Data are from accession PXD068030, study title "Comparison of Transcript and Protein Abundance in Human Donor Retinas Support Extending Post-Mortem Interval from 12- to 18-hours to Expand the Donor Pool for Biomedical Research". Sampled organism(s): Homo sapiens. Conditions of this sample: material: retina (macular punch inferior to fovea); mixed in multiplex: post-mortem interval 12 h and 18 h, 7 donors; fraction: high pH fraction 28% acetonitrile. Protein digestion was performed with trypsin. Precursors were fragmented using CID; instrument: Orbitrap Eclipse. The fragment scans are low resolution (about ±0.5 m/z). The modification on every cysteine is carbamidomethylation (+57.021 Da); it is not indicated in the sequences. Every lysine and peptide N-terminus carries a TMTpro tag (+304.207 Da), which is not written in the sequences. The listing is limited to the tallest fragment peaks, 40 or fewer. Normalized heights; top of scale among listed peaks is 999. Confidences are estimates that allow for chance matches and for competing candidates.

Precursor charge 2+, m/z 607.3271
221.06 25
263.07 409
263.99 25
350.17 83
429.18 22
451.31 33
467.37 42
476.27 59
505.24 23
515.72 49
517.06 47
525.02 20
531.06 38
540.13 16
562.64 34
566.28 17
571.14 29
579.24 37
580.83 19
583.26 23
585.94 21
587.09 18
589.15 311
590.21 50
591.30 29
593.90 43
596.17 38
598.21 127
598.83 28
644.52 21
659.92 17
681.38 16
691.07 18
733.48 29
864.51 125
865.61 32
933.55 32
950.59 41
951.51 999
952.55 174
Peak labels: {"y2": 263.07, "y3": 350.17, "y5": 596.17, "b2": 505.24, "b4": 733.48, "b5": 864.51, "b6": 951.51, "b6-H2O": 933.55, "precursor-H2O++": 598.21, "b5 13C": 865.61, "b6 13C": 952.55}
Possible identities:
1. SILDMSPF [99%]
Modifications: only the fixed ones | Molecular formula: C49[13C]7H89N9[15N]2O16S | Calculated monoisotopic mass: 1212.6385 Da | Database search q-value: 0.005 | Protein: H(+)/Cl(-) exchange transporter 3 (CLCN3, P51790) | Protein's organism: Homo sapiens | Measured neutral mass: 1212.640 Da | Residues the ladder does not order: S1-I2, P7-F8